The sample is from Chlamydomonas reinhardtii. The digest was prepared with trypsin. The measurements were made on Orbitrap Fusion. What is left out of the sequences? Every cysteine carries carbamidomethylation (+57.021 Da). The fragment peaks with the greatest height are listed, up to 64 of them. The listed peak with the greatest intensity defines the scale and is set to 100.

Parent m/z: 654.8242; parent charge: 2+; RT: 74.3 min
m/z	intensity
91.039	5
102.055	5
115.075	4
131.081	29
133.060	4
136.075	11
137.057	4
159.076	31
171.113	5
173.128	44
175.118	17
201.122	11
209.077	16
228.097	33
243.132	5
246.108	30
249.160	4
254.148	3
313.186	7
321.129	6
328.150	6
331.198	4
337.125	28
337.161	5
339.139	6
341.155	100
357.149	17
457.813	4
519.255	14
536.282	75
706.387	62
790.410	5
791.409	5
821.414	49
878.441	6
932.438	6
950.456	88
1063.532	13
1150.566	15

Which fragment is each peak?
175.118 y1, 536.282 y4, 706.387 y6, 821.414 y7, 950.456 y8, 1063.532 y9, 1150.566 y10, 159.076 b2, 246.108 b3, 519.255 y4-NH3, 932.438 y8-H2O, 228.097 b3-H2O, 131.081 a2, 171.113 internal GL, 173.128 internal SI-CO, 201.122 internal SI, 243.132 internal IE, 102.055 immonium E, 136.075 immonium Y

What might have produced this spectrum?
SASIEDGLPTYR - firm, 99%

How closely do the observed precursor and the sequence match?
Compared with the calculated m/z (654.8251), the error amounts to -1.4 ppm.

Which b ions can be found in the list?
b2 and b3.

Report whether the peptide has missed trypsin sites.
Zero.

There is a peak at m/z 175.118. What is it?
At m/z 175.118 the ion is y1, which denotes the last residue (R), charge 1+.